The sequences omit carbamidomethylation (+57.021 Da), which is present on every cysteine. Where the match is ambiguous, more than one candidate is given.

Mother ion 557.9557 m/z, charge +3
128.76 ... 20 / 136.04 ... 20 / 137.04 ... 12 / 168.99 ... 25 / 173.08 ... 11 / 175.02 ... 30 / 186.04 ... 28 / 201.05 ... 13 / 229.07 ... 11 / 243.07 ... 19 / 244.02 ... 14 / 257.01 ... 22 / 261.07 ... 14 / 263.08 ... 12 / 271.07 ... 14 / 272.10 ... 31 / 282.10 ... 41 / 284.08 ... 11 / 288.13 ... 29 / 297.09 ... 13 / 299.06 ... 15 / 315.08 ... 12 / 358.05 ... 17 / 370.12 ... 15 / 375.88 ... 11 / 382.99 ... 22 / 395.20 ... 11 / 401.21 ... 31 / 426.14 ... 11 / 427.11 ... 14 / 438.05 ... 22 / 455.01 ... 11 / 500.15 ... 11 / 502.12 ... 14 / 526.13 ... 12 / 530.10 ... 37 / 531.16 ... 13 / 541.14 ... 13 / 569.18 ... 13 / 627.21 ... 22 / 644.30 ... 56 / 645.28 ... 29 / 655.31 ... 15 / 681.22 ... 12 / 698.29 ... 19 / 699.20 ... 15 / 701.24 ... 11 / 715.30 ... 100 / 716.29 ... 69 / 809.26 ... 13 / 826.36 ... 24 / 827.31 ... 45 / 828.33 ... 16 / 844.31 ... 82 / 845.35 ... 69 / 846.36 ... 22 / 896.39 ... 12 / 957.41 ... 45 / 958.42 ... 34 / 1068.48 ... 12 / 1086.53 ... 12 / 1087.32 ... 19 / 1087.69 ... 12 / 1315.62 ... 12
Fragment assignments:
168.99 b2-NH3+
175.02 y1+
186.04 b2+
201.05 y3++
229.07 a3+
257.01 b3+
271.07 y2-NH3+
288.13 y2+
358.05 b4+ or b7++
401.21 y3+
455.01 b5-H2O+
530.10 y4+
531.16 y4+ iso1
569.18 b6-NH3+
627.21 b12-H2O++ or y5-NH3+
644.30 y5+
645.28 y5+ iso1
698.29 y6-NH3+
715.30 y6+
826.36 y7-H2O+
827.31 y7-NH3+
844.31 y7+
957.41 y8+ or b9+
1068.48 y9-H2O+
1086.53 y9+
Hits: {"GQATDIEIEANEILR": 0.99}
Molecular formula: C70H118N20O27
Theoretical neutral mass: 1670.8475 Da
Precursor mass error: -1.3 ppm
Bonds covered: 10 of 14
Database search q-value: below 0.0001
Source protein: ATP-dependent Clp protease proteolytic subunit (clpP, Q116I0)
Residues: 134-148
Protein's organism: Trichodesmium erythraeum
Precursor neutral mass: 1670.845 Da

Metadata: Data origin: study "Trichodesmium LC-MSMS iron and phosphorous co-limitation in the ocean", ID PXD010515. Sample from Trichodesmium erythraeum IMS101. Sample details: strain: IMS101. Enzyme used for proteolysis: trypsin. Acquisition was done on Orbitrap Fusion. Fragment tolerance: 0.5 m/z.